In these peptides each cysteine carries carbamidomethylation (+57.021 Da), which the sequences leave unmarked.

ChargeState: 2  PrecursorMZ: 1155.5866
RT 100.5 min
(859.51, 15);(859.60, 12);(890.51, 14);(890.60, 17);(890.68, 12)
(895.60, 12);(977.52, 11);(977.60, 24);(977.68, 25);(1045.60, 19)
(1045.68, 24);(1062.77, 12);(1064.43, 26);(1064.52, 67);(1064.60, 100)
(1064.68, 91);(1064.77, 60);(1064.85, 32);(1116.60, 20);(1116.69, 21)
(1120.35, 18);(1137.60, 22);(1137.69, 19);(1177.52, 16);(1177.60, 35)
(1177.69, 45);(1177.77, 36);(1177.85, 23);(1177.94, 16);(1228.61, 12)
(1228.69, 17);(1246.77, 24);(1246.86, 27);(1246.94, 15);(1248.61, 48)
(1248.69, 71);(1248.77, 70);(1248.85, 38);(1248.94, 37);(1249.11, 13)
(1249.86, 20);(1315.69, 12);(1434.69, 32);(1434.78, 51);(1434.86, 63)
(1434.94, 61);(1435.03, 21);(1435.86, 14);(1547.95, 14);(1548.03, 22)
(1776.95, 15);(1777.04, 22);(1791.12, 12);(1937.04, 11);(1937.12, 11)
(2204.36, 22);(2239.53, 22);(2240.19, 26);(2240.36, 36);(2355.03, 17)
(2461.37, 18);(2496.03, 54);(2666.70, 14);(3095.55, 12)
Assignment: FALTTDNLWALSSNSSVENIK, probability 0.90
Modifications: none | Calculated monoisotopic mass: 2309.1539 Da | Share of listed intensity explained: 28% | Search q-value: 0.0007 | Measured neutral mass: 2309.159 Da | Residues the ladder does not order: F1-T5, D6-N7, N14-E18, N19-K21
Fragment assignments:
m/z 859.51: b8-NH3
m/z 890.60: y8
m/z 977.68: y9
m/z 1045.68: b9-NH3
m/z 1062.77: b9
m/z 1064.60: y10
m/z 1116.69: b10-NH3
m/z 1177.69: y11
m/z 1228.69: b11-H2O
m/z 1246.86: b11
m/z 1248.69: y12
m/z 1315.69: b12-H2O
m/z 1434.86: y13
m/z 1548.03: y14
m/z 1777.04: y16
m/z 1791.12: b17-NH3
m/z 1937.04: b18

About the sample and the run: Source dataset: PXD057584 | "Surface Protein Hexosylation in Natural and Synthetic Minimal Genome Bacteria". Species in the dataset: Mycoplasmoides genitalium G37 and Mycoplasma mycoides subsp. capri str. GM12. Recorded for this sample: strain: JCVI-Syn3A; material: membrane-enriched cell fraction; genotype: synthetic minimal genome; medium: SP4 medium with 3 mg/mL maltose; time: stationary phase; extract: trypsin/Lys-C digest, C18 cleanup. Digest: trypsin. MS/MS acquired on LTQ Orbitrap Velos Pro. The fragment scans are low resolution (about ±0.5 m/z).